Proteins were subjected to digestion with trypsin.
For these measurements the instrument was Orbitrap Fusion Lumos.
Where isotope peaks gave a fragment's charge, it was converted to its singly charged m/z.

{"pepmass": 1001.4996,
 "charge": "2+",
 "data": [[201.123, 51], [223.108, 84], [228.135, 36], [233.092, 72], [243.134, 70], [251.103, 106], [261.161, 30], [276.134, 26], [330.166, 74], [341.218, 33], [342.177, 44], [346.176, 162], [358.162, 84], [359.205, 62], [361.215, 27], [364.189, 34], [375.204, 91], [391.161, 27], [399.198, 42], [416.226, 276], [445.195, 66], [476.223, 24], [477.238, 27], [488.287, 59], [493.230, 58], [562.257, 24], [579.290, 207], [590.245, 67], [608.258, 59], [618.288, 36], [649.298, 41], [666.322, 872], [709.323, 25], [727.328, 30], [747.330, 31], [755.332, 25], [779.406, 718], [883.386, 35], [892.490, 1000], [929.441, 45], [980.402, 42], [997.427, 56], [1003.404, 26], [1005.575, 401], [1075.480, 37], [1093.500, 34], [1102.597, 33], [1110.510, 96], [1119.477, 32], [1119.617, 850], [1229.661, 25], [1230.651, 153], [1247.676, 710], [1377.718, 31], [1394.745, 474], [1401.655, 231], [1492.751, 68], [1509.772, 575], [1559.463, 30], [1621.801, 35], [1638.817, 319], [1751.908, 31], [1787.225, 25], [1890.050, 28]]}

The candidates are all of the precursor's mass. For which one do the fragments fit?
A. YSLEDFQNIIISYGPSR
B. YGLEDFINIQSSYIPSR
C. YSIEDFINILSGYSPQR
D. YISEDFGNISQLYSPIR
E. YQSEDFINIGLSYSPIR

Answer: A (YSLEDFQNIIISYGPSR).

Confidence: near certain, 99%
Fragment ions: 201.123 = SL internal; 223.108 = a2; 228.135 = NI internal; 233.092 = b2-H2O; 243.134 = LE internal; 251.103 = b2; 276.134 = FQ internal; 330.166 = SLE internal; 341.218 = NII internal; 342.177 = y3-NH3; 346.176 = b3-H2O; 358.162 = LED internal; 359.205 = y3; 364.189 = b3; 391.161 = DFQ internal; 399.198 = y4-NH3; 416.226 = y4; 445.195 = SLED internal; 493.230 = b4; 562.257 = y5-NH3; 579.290 = y5; 590.245 = b5-H2O; 608.258 = b5; 649.298 = y6-NH3; 666.322 = y6; 727.328 = a6; 755.332 = b6; 779.406 = y7; 883.386 = b7; 892.490 = y8; 980.402 = b8-NH3; 997.427 = b8; 1005.575 = y9; 1102.597 = y10-NH3; 1110.510 = b9; 1119.617 = y10; 1229.661 = y11-H2O; 1230.651 = y11-NH3; 1247.676 = y11; 1377.718 = y12-NH3; 1394.745 = y12; 1492.751 = y13-NH3; 1509.772 = y13; 1621.801 = y14-NH3; 1638.817 = y14; 1751.908 = y15